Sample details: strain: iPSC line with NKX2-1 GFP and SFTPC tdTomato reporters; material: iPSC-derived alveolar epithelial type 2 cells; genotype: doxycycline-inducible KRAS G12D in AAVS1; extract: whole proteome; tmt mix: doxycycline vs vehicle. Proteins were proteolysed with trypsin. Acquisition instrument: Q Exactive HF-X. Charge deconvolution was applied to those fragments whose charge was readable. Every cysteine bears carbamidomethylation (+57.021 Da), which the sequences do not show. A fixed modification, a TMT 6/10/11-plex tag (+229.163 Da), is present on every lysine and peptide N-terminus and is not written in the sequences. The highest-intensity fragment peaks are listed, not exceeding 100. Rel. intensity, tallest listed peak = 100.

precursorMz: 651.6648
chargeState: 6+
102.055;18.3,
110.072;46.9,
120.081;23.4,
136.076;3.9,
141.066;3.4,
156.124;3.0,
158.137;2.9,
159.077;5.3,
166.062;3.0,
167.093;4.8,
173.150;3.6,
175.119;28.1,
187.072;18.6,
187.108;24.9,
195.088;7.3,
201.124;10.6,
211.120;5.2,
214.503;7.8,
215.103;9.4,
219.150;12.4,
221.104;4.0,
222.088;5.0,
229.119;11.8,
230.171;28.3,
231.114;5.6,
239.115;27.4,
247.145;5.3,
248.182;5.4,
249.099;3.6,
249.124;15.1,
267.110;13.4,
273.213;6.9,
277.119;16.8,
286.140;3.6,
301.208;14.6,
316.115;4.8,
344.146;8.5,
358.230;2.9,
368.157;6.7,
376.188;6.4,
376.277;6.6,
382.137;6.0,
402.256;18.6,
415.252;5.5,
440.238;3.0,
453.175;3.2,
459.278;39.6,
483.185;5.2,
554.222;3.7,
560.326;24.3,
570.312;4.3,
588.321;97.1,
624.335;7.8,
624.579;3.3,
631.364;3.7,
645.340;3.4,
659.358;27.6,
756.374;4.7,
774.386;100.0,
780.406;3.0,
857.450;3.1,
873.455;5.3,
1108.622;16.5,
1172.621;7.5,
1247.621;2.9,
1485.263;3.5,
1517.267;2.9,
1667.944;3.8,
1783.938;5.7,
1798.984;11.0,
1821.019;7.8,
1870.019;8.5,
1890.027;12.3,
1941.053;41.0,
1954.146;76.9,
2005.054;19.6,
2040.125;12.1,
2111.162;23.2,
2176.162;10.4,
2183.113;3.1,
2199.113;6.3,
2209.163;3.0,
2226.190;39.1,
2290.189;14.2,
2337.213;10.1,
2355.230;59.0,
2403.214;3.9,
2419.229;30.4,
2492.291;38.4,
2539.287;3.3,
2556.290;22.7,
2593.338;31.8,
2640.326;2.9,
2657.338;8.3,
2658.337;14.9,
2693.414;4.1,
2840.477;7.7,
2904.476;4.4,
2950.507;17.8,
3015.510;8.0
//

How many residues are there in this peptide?
Residue count: 29.

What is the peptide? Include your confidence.
ATGEADVEFVTHEDAVAAMSKDKNNM(+15.99)QHR, 95%

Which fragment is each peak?
b(6)+ (774.386), b(4)+ (588.321), y(17)-CH4SO+ (2355.230), imm(H) (110.072), y(13)-CH4SO+ (1941.053), b(3)+ (459.278), y(16)-CH4SO+ (2226.190), y(18)-CH4SO+ (2492.291), y(19)-CH4SO+ (2593.338), y(17)+ (2419.229), whole tag (230.171), y(1)+ (175.119), b(5)+ (659.358), a(4)+ (560.326), imm(F) (120.081), y(15)-CH4SO+ (2111.162), y(18)+ (2556.290), y(13)+ (2005.054), b(2)+ (402.256), imm(E) (102.055), y(7)-CH4SO+ (1108.622), y(19)+ 13C (2658.337), b(1)+ (301.208), y(16)+ (2290.189), y(14)-CH4SO+ (2040.125), y(11)-CH4SO+ (1798.984), internal-DVE (344.146), y(12)-CH4SO+ (1870.019), y(19)+ (2657.338), y(22)-NH3+ (3015.510), y(7)+ (1172.621), a(1)+ (273.213), internal-THE (368.157), internal-VEF (376.188), internal-HED (382.137), b(7)+ (873.455), internal-THED (483.185), internal-EAD (316.115), b(6)-H2O+ (756.374), b(4)-H2O+ (570.312), y(10)-CH4SO+ (1667.944), a(5)+ (631.364), internal-ADV (286.140), y(12)+++ (645.340), internal-HEDA (453.175), y(3)+ (440.238), y(19)-NH3+ (2640.326)

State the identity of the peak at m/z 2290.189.
Ion y(16)+ is the peak at m/z 2290.189: the last 16 residues (DAVAAMSKDKNNMQHR), charge 1+.

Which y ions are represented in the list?
y1, y3, y7, y12, y13, y16, y17, y18 and y19.

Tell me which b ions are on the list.
b1, b2, b3, b4, b5, b6 and b7.

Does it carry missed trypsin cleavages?
Missed cleavage count: 2; located after K21 and K23.